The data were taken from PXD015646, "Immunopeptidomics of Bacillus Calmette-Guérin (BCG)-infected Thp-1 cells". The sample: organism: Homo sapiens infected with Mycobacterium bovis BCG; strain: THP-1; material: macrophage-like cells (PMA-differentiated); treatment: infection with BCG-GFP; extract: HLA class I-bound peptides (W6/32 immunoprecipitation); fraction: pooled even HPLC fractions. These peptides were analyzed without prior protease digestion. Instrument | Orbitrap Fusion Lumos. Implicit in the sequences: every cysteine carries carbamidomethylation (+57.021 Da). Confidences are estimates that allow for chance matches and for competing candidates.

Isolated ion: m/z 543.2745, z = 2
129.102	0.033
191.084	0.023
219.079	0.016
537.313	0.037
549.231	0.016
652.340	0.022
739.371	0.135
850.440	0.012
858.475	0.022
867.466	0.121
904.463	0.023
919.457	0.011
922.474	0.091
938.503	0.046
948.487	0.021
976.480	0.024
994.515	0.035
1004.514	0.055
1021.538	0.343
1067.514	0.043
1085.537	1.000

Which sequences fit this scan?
{"M(ox)AKSDKARY": "99%"}

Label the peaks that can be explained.
191.08: a2 | 219.08: b2 | 537.31: y4 | 549.23: b5 | 652.34: y5 | 739.37: y6 | 850.44: y7-NH3 | 867.47: y7 | 904.46: b8 | 938.50: y8 | 1085.54: p

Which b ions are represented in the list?
b2, b5 and b8.

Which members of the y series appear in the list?
y4, y5, y6, y7 and y8.

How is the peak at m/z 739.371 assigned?
What appears at m/z 739.371 is y6, namely the last 6 residues (SDKARY), charge 1+.

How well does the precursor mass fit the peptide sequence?
The theoretical m/z is 543.2740, which gives an error of +0.8 ppm.